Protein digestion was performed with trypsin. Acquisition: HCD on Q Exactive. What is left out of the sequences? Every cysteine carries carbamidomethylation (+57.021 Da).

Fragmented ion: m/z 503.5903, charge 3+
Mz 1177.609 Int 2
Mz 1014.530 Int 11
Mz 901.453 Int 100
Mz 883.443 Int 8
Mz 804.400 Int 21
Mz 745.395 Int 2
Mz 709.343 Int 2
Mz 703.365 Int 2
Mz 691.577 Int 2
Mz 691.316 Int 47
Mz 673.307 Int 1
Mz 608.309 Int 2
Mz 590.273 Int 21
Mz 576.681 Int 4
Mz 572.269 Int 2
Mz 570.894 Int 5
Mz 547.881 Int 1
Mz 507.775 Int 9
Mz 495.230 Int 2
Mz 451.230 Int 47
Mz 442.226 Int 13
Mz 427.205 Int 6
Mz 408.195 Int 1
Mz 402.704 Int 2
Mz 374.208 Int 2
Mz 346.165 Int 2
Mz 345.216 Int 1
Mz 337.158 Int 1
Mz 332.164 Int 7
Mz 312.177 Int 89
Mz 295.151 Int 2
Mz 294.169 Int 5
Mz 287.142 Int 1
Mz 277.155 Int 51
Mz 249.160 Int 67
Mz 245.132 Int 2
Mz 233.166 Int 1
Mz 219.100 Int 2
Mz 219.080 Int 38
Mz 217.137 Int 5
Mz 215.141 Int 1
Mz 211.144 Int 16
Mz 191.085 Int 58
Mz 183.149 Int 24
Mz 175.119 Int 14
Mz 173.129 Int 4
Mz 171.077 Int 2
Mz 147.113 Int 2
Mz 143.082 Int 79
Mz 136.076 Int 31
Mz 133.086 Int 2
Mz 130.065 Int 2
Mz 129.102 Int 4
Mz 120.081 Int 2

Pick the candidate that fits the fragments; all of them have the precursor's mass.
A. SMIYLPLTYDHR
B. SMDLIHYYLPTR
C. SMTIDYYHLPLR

A; SMIYLPLTYDHR. Count of matched b and y ions: 17 for A, 2 for B and 2 for C.

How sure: high
Annotation:
| m/z | ion |
|---|---|
| 136.08 | imm Y |
| 175.12 | y1 |
| 183.15 | LP-CO internal |
| 191.09 | a2 |
| 211.14 | LP internal |
| 215.14 | LT internal |
| 217.14 | MI-CO internal |
| 219.08 | b2 |
| 245.13 | MI internal |
| 249.16 | IY-CO internal |
| 277.16 | IY internal |
| 294.17 | y2-H2O |
| 295.15 | y2-NH3 |
| 312.18 | y2 |
| 332.16 | b3 |
| 337.16 | y5-H2O++ |
| 346.17 | y5++ |
| 374.21 | YLP internal |
| 402.70 | y6++ |
| 408.20 | MIY internal |
| 427.21 | y3 |
| 442.23 | y7-H2O++ |
| 451.23 | y7++ |
| 495.23 | b4 |
| 507.78 | y8++ |
| 590.27 | y4 |
| 608.31 | b5 |
| 673.31 | y5-H2O |
| 691.32 | y5 |
| 804.40 | y6 |
| 883.44 | y7-H2O |
| 901.45 | y7 |
| 1014.53 | y8 |
| 1177.61 | y9 |